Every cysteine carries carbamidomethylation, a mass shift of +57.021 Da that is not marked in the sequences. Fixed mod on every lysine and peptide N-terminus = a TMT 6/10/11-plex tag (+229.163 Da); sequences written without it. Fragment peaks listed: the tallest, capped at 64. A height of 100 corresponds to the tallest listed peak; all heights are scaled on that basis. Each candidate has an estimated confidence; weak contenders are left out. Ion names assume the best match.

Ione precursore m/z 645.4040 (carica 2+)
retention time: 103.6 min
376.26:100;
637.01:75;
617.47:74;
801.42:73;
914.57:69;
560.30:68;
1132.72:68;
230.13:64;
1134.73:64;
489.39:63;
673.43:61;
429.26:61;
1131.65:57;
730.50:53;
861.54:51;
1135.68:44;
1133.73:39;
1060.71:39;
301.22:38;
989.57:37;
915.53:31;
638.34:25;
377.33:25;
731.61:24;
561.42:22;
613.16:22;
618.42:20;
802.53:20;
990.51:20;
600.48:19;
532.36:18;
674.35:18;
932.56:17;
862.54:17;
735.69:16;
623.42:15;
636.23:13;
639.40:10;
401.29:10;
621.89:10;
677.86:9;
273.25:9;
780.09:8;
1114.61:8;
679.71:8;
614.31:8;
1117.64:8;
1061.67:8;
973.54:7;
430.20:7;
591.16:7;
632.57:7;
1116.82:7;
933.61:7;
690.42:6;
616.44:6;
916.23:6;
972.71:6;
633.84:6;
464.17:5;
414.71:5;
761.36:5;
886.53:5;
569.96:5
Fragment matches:
- y_1 +K, 376.26
- y_2 +I, 489.39
- y_3 +Q, 617.47
- y_4 +I, 730.50
- y_5 +M, 861.54
- y_6 +Q, 989.57
- b_1 +A, 301.22
- b_2 +Q, 429.26
- b_3 +M, 560.30
- b_4 +I, 673.43
- b_5 +Q, 801.42
- b_6 +I, 914.57
- y_3-NH3, 600.48
- y_6-NH3, 972.71
- a_1, 273.25
- a_2, 401.29
- a_3, 532.36
- a_6, 886.53
- precursor-H2O 2+, 636.23
- y_1 M+1, 377.33
- b_2 M+1, 430.20
- b_3 M+1, 561.42
- y_3 M+1, 618.42
- b_4 M+1, 674.35
- y_4 M+1, 731.61
- b_5 M+1, 802.53
- y_5 M+1, 862.54
- b_6 M+1, 915.53
- y_6 M+1, 990.51
Putative peptide: AQMIQIK [very strong, 99%]
Theoretical neutral mass: 1288.7943 Da
Stretches of unproven order: none

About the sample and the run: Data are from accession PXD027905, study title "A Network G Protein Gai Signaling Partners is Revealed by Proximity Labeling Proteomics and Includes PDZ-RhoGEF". Taxon: Homo sapiens. Reduction with DTT, chloroacetamide alkylation, trypsin digestion, C18 desalting, TMT10plex labeling, pooled, high-pH reversed-phase fractionation into 8 fractions; nano-LC C18 50 cm, Orbitrap Fusion, multinotch SPS-MS3 quantitation. The digest was prepared with trypsin. Spectra were acquired by CID fragmentation; the instrument was Orbitrap Fusion. The fragment scans are low resolution (about ±0.5 m/z).